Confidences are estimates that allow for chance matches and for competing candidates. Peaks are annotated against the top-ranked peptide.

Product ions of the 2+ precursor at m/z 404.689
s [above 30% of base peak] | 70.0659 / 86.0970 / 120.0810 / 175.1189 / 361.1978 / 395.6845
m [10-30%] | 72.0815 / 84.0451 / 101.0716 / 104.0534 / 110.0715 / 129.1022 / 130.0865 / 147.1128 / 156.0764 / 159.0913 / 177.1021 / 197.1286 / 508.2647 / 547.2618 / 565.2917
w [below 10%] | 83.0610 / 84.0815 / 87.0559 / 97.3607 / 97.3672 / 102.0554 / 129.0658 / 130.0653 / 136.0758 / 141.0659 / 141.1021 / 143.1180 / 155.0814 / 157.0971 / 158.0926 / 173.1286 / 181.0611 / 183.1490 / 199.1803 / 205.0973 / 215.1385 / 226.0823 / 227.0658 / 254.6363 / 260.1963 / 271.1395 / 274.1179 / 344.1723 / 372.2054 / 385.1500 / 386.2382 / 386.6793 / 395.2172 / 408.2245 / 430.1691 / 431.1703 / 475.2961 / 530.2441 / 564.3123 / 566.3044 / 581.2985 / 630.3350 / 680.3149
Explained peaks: 84.0451 = E-H2O immonium, 87.0559 = a2, 102.0554 = E immonium, 120.0810 = F immonium, 158.0926 = y1-NH3, 159.0913 = W immonium, 175.1189 = y1, 344.1723 = y2-NH3, 361.1978 = y2, 395.6845 = precursor-H2O^2+, 430.1691 = b5-H2O, 530.2441 = y4-NH3, 547.2618 = y4
Top hit: GGFGEWR - very likely
Modified residues: none
Monoisotopic mass: 807.3664 Da
Explained intensity: 39%
Observed mass: 807.363 Da
Residues whose order the peaks leave open: G1-F3, G4-E5

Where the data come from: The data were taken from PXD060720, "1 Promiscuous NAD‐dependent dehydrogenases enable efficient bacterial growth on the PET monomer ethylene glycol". organism=Paracoccus denitrificans SD1. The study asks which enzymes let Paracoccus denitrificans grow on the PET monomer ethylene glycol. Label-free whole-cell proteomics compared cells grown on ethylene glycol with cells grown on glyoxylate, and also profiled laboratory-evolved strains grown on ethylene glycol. Conditions of this sample: material: cells. The proteins had been digested by trypsin. Tandem mass spectra were obtained on Orbitrap Exploris 480 by means of HCD fragmentation.